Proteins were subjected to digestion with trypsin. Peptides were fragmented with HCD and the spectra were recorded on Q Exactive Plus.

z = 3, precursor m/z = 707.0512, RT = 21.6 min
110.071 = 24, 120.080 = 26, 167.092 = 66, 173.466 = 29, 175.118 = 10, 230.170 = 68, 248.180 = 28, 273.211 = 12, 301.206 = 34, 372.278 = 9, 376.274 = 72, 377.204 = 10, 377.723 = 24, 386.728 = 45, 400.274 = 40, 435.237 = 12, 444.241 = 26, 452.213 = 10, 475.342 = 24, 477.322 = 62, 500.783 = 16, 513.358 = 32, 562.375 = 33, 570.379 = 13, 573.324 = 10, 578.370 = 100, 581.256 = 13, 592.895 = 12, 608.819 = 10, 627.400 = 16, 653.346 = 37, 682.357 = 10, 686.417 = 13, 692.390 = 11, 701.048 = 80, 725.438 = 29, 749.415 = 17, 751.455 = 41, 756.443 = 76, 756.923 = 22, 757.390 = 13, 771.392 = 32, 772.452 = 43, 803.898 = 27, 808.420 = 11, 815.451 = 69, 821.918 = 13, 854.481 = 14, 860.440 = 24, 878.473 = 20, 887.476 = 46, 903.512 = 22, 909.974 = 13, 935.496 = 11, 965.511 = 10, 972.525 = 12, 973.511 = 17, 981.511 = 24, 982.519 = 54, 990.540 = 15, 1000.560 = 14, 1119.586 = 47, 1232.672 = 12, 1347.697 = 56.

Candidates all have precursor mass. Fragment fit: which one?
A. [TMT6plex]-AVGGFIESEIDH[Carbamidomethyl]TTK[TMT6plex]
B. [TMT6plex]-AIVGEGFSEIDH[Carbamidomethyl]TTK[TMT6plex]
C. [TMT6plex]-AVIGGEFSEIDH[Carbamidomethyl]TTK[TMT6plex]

Answer: C
For the b and y ions, the match counts are 21 for A, 24 for B and 27 for C.

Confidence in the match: 90%
Annotated peaks: 376.27 (y1), 477.32 (y2), 578.37 (y3), 772.45 (y4), 386.73 (y4^2), 887.48 (y5), 444.24 (y5^2), 1000.56 (y6), 500.78 (y6^2), 608.82 (y8^2), 682.36 (y9^2), 803.90 (y12^2), 860.44 (y13^2), 909.97 (y14^2), 301.21 (b1), 400.27 (b2), 513.36 (b3), 570.38 (b4), 627.40 (b5), 756.44 (b6), 903.51 (b7), 990.54 (b8), 1119.59 (b9), 1232.67 (b10), 1347.70 (b11), 771.39 (b12^2), 821.92 (b13^2), 377.72 (y4-18^2), 435.24 (y5-18^2), 972.53 (b8-18), 273.21 (a1), 372.28 (a2), 701.05 (precursor-18^3), 110.07 (immonium H), 120.08 (immonium F), 230.17 (cleaved tag)